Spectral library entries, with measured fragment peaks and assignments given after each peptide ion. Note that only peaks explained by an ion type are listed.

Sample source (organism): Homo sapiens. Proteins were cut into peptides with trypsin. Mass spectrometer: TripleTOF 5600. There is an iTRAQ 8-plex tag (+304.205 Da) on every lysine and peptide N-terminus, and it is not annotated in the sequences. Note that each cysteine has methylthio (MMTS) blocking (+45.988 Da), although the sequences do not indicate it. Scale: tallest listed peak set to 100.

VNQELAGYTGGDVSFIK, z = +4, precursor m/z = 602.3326
(136.077 31) "Imm-Y"
(331.120 12) "TGGD internal"
(404.278 49) "b1"
(451.314 100) "y1"
(498.284 18) "y6-NH3^2"
(564.391 23) "y2"
(711.462 13) "y3"
(775.418 25) "b4"
(798.500 19) "y4"
(888.496 15) "b5"
(1016.558 8) "b7"
Match probability: 99%